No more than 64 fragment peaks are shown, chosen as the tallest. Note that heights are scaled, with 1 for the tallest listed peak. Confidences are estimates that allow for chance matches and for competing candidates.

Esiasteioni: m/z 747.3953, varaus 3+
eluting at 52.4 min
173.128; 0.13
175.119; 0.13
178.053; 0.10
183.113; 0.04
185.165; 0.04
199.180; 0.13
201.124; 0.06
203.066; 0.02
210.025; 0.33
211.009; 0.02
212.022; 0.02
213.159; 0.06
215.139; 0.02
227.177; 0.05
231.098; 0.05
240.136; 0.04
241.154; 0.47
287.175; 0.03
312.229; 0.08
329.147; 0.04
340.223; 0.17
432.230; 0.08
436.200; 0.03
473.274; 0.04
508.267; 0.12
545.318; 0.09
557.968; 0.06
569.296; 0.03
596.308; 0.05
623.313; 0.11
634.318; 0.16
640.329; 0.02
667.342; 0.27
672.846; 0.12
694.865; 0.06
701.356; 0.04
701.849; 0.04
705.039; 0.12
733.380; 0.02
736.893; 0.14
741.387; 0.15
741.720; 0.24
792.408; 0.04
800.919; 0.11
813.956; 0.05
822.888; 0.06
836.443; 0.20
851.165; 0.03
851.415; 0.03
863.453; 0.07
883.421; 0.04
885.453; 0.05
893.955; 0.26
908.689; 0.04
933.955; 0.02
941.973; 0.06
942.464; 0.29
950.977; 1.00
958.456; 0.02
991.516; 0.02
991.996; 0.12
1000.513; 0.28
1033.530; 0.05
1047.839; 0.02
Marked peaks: [(950.977, "y16^2+"), (241.154, "b2"), (942.464, "y16-NH3^2+"), (1000.513, "y17^2+"), (667.342, "y17^3+"), (893.955, "y15^2+"), (741.720, "p-NH3^3+"), (836.443, "y14^2+"), (340.223, "b3"), (634.318, "y16^3+"), (741.387, "p-H2O^3+"), (736.893, "y12^2+"), (173.128, "int(VT-CO)"), (175.119, "y1"), (508.267, "y8^2+"), (672.846, "y11^2+"), (991.996, "y17-NH3^2+"), (705.039, "y18^3+"), (800.919, "y13^2+"), (623.313, "y10^2+"), (312.229, "a3"), (941.973, "y16-H2O^2+"), (213.159, "a2"), (201.124, "int(VT)"), (1033.530, "b18^2+"), (231.098, "int(TE)"), (792.408, "y13-NH3^2+"), (329.147, "int(VND)"), (183.113, "int(VT-H2O)"), (569.296, "b5"), (287.175, "y4^2+"), (640.329, "b6")]
ID: (fo)-VLVNDAQKVTEGQQERLER
Confidence: good
PTMs: formylation on the N-terminus
Molecular formula: C93H158N30O34
Calculated monoisotopic mass: 2239.1557 Da
Mass error: +3.7 ppm
Protein: Transcription intermediary factor 1-beta (TRIM28, Q13263)
Protein positions: 312-330
Measured neutral mass: 2239.164 Da
Order taken from the database: T10-E11, G12-E15, R16-E18

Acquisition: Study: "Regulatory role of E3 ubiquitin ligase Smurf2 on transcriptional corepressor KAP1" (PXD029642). Sample from Homo sapiens. HEK293T cells co-transfected (PEI); NP-40 lysis; anti-FLAG (or anti-MYC) immunoprecipitation; urea elution; LC-MS/MS on Q Exactive; Proteome Discoverer searches including GlyGly (ubiquitin remnant) and phospho modifications. Recorded for this sample: strain: HEK293T; material: cells; genotype: FLAG-KAP1 overexpression. Proteins were proteolysed with trypsin. Fragment spectra were generated by HCD and measured on Q Exactive.